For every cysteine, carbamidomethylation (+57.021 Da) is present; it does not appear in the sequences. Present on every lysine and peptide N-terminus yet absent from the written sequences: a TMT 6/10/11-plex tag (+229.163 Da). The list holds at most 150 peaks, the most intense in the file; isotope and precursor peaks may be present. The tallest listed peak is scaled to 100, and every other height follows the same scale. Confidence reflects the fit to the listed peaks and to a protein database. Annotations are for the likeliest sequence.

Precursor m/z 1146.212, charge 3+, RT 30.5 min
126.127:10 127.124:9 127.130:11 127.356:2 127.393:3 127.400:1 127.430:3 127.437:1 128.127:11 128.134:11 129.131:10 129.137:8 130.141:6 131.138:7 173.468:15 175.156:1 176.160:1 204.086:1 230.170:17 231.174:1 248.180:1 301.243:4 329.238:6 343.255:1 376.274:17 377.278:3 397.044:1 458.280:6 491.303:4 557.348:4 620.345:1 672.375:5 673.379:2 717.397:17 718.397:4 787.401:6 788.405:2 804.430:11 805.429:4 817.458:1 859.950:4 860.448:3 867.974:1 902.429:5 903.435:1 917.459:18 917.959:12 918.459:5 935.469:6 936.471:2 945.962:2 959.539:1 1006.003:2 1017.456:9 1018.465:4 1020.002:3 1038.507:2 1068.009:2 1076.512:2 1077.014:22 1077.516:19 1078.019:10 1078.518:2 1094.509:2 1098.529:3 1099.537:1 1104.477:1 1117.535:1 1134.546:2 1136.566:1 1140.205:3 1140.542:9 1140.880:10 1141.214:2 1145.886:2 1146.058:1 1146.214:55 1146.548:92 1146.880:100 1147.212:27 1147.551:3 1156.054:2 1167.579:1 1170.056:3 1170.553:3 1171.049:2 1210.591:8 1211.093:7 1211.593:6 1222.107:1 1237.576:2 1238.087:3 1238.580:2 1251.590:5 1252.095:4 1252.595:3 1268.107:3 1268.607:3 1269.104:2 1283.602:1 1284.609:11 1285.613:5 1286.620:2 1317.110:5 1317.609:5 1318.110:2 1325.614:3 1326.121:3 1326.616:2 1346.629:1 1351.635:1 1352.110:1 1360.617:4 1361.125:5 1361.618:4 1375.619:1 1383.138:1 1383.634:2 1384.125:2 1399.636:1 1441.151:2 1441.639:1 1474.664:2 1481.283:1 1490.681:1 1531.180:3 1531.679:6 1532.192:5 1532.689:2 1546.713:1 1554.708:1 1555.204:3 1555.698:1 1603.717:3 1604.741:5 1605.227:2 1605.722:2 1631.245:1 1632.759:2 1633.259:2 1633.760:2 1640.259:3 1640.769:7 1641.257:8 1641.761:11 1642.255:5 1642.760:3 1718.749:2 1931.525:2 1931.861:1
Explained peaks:
ion	m/z
precursor³⁺ M+2	1146.88
precursor³⁺ M+1	1146.55
precursor³⁺	1146.21
precursor³⁺ M+3	1147.21
b16²⁺	1077.01
b16²⁺ M+1	1077.52
b13²⁺	917.46
y1	376.27
y4	717.40
cleaved tag	230.17
b13²⁺ M+1	917.96
reporter	128.13
y5	804.43
reporter	128.13
reporter	127.13
y8	1284.61
b16²⁺ M+2	1078.02
reporter	126.13
precursor-NH3³⁺ M+1	1140.88
reporter	129.13
reporter	127.12
b7	1017.46
precursor-NH3³⁺	1140.54
reporter	129.14
y17²⁺	1210.59
reporter	131.14
y17²⁺ M+1	1211.09
b1	329.24
b2	458.28
b5	787.40
y17²⁺ M+2	1211.59
b23²⁺ M+1	1531.68
reporter	130.14
y6	935.47
b4	672.38
b18²⁺	1251.59
b6	902.43
y8 M+1	1285.61
b13²⁺ M+2	918.46
b20²⁺ M+1	1361.13
b19²⁺	1317.11
b23²⁺ M+2	1532.19
b19²⁺ M+1	1317.61
y4 M+1	718.40
b18²⁺ M+1	1252.10
b12²⁺	859.95
y5 M+1	805.43
b7 M+1	1018.47
y2	491.30
a1	301.24
b3	557.35
b20²⁺ M+2	1361.62
b20²⁺	1360.62
b17²⁺ M+1	1170.55
b18²⁺ M+2	1252.60
y7	1098.53
y18²⁺	1268.11
y11	1603.72
b17²⁺	1170.06
y18²⁺ M+1	1268.61
b23²⁺	1531.18
precursor-H2O³⁺	1140.21
b12²⁺ M+1	860.45
y19²⁺ M+1	1326.12
y23²⁺ M+1	1555.20
y19²⁺	1325.61
y1 M+1	377.28
precursor-NH3³⁺ M+2	1141.21
b16-H2O²⁺	1068.01
y13²⁺	1038.51
y6 M+1	936.47
b16²⁺ M+3	1078.52
b5 M+1	788.41
b17²⁺ M+2	1171.05
b19²⁺ M+2	1318.11
y19²⁺ M+2	1326.62
b4 M+1	673.38
y18²⁺ M+2	1269.10
y20²⁺ M+1	1383.63
b23²⁺ M+3	1532.69
y20²⁺ M+2	1384.13
y12	1718.75
b14²⁺	945.96
y8 M+2	1286.62
b8	1104.48
y23²⁺ M+2	1555.70
y20²⁺	1383.14
y23²⁺	1554.71
y9	1399.64
y3	620.35
y10	1546.71
b20-NH3²⁺	1352.11
y7 M+1	1099.54
cleaved tag M+1	231.17
b6 M+1	903.44
Assignment: VEVDDDDSSGLKDGFDWYMSPEDK
Confidence: 99%
Modified residues: only the fixed ones
Chemical formula: C142[13C]12H229N30[15N]3O53S
Calculated monoisotopic mass: 3435.6273 Da
Matched intensity: 85%
Backbone bonds with an ion: 21 of 23
Protein match: Endocytosis protein 3 (CTHT_0038390, G0S8K3)
Location: 117-140
Protein's organism: Chaetomium thermophilum

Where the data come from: The biological material was derived from Thermochaetoides thermophila. Enzyme used for proteolysis: trypsin. Acquisition: HCD on Q Exactive Plus.